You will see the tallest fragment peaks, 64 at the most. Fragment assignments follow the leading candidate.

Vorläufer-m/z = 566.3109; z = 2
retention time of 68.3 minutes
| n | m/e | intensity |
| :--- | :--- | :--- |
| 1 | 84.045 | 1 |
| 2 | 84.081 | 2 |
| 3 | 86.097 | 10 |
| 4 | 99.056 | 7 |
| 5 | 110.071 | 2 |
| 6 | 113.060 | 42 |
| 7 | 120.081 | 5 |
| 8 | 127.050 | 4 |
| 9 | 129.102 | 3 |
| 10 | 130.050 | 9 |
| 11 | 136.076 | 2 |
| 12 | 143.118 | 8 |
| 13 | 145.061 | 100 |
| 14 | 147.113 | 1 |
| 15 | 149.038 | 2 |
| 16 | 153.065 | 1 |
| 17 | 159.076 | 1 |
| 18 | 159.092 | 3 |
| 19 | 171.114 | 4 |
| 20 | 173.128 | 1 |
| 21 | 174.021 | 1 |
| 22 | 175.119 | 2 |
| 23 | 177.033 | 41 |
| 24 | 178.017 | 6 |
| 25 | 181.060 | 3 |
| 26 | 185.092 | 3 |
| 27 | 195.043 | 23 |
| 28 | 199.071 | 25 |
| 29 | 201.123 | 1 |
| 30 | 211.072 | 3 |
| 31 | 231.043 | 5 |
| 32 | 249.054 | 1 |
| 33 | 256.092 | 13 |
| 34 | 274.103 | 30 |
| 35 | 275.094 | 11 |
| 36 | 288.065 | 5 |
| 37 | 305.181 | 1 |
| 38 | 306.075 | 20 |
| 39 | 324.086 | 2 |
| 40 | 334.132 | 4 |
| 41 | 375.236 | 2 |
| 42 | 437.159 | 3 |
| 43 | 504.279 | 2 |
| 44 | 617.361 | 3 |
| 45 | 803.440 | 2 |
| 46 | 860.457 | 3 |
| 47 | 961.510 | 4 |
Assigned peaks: {"175.119": "y1 +R", "375.236": "y3 +SL", "504.279": "y4 +E", "617.361": "y5 +L", "803.440": "y6 +W", "860.457": "y7 +G", "961.510": "y8 +T", "171.114": "b2 +AV", "143.118": "a2", "84.045": "immonium E-H2O", "86.097": "immonium L/I", "159.092": "immonium W"}
Sequence: AVTGWLESLR
Estimated probability: 90%
Modifications: none; Calculated monoisotopic mass: 1130.6084 Da; Error: -1.0 ppm; Bonds covered: 7 of 9; From protein: Protein DPCD (DPCD, Q9BVM2); Taxon: Homo sapiens; Precursor neutral mass: 1130.607 Da; Order not fixed by the main ion series: A1-V2, S8-L9

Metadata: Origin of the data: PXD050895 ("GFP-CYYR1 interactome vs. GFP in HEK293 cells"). The sample is from Homo sapiens. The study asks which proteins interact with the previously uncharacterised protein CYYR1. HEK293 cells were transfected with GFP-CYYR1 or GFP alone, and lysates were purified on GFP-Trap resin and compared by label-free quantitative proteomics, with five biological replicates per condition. Experimental condition: strain: HEK293; material: cell lysate; extract: GFP-Trap affinity pull-down. The digestion used trypsin. Precursors were fragmented using HCD; instrument: Q Exactive HF-X.